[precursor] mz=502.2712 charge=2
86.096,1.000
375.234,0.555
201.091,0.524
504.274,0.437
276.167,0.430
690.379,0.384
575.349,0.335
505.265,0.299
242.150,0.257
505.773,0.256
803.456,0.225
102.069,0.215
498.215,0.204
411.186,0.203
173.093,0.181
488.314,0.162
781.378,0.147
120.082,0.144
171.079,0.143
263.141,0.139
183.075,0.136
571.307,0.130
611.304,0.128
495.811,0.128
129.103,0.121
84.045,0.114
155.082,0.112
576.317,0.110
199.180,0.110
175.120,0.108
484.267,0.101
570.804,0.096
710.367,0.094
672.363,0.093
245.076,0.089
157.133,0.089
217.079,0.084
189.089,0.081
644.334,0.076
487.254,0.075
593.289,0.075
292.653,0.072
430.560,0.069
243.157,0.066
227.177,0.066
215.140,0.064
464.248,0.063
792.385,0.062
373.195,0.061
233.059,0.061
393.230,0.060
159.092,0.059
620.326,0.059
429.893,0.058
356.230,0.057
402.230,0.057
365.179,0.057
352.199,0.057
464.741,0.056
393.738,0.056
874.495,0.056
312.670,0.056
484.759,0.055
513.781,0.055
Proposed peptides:
  EALDSLVTR, high
Calculated monoisotopic mass: 1002.5346 Da
Error: -6.7 ppm
Backbone bonds with an ion: 8 of 8
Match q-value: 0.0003
Protein match: Protein-export protein SecB (secB, Q88CX7)
Species: Pseudomonas putida
Measured neutral mass: 1002.528 Da
Peak assignments: 84.045 = imm. E-H2O, 86.096 = imm. L/I, 173.093 = a2, 175.120 = y1, 183.075 = b2-H2O, 201.091 = b2, 276.167 = y2, 375.234 = y3, 393.230 = y7-H2O 2+, 402.230 = y7 2+, 411.186 = b4-H2O, 488.314 = y4, 498.215 = b5-H2O, 575.349 = y5, 611.304 = b6-H2O, 672.363 = y6-H2O, 690.379 = y6, 710.367 = b7-H2O, 803.456 = y7, 874.495 = y8

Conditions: Source organism: Pseudomonas putida KT2440. Sample details: strain: KT2440; material: cell pellet; time: 10 hours. For digestion, trypsin was used. For these measurements the instrument was 6550 iFunnel Q-TOF LC/MS.